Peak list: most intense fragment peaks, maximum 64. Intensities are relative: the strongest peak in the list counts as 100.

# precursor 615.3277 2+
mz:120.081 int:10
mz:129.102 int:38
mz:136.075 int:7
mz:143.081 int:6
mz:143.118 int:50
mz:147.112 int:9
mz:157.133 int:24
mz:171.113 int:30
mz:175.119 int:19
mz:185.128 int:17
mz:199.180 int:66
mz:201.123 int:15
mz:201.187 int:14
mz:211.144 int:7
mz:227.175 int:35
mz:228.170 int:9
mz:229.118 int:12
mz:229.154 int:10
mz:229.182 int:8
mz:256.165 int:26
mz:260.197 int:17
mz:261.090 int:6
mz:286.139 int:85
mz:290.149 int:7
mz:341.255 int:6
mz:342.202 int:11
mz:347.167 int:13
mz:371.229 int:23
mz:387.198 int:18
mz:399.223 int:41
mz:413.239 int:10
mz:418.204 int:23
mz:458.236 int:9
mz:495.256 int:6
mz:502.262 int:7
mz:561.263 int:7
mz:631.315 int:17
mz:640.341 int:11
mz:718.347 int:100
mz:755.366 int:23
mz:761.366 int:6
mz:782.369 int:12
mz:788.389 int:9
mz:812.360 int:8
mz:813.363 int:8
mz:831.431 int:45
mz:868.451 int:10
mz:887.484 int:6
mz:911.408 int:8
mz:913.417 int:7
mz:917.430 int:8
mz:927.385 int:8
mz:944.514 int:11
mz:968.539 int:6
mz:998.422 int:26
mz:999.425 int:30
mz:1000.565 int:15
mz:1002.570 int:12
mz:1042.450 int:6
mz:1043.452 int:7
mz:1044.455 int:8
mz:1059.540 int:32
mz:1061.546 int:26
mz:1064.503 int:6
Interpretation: AVDLISNVAGDR
Confidence: 99%
Other candidates: none found
Modifications: none; Molecular formula: C51H88N16O19; Calculated monoisotopic mass: 1228.6412 Da; Precursor error: -0.3 ppm; Protein match: Peptidase B (pepB, P37095); Residues: 130-141; Protein's organism: Escherichia coli; Residues whose order the peaks leave open: A1-V2, N7-V8
Fragment matches:
a2 143.118
b2 171.113
y1 175.119
internal LI-CO 199.180
internal IS 201.123
internal LI 227.175
internal DL 229.118
b3 286.139
y2 290.149
internal DLI 342.202
y3 347.167
a4 371.229
b4 399.223
y4 418.204
y6 631.315
y7 718.347
y8 831.431
y9 944.514
y10 1059.540

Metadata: Origin (species): Escherichia coli. E. coli grown in M9 with 12C/13C glucose mixes; TCA-acetone protein extraction, FASP trypsin digestion; UltiMate 3000 nanoLC with Orbitrap Fusion Tribrid, data-dependent acquisition. Sample conditions: material: cells; medium: M9 minimal medium with glucose; extract: TCA-acetone protein extract, FASP tryptic digest; treatment: 13C-glucose labelling; dose: 5% 13C atom abundance. Digestion: trypsin. Instrument: Orbitrap Fusion; fragmentation: HCD.